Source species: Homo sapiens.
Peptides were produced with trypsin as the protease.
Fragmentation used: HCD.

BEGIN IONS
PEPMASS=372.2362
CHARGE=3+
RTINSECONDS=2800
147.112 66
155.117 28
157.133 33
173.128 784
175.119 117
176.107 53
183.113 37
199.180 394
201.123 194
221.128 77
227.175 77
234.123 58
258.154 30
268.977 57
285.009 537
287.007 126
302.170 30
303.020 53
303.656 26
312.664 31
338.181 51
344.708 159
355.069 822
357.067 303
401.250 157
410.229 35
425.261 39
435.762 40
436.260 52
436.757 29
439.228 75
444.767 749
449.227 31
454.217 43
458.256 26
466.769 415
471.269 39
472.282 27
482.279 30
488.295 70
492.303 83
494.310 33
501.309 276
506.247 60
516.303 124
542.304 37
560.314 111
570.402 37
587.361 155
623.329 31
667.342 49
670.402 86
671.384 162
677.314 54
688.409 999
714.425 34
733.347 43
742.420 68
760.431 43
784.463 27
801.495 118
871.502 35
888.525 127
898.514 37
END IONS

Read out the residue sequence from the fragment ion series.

Precursor record: m/z 372.2362 | charge 3+ | neutral mass 1113.687 Da.

y series read C-terminus first; origin at water plus a proton (19.018):
y1 147.112: +128.094 = K
y 488.295: +341.183 = residues not identified by this step
y 587.361: +99.066 = V
y 688.409: +101.048 = T
y 801.495: +113.086 = L/I
y 888.525: +87.030 = S
Whole peptide (MH+) minus the last y ion: 226.17 = tentatively L/I + L/I

That gives [226.17 Da]SLTV[341.183 Da]K; these steps do not settle the rest. Read L as L or I.

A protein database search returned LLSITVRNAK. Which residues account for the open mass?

LL accounts for the 226.17 gap (calc. 226.168).
RNA accounts for the 341.183 gap (calc. 341.181).
Whole peptide: calculated 1113.687 Da, measured 1113.687.

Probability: 99%
Peak assignments:
ion	m/z
y1	147.112
y4	488.295
y5	587.361
y6	688.409
y6^2+	344.708
y7	801.495
y7^2+	401.250
y8	888.525
y8^2+	444.767
y9^2+	501.309
b2	227.175
y2-17	201.123
y4-17	471.269
y6-18	670.402
y6-17	671.384
y7-17	784.463
y8-17	871.502
y8-18^2+	435.762
y9-18^2+	492.303
a2	199.180
internal-SIT	302.170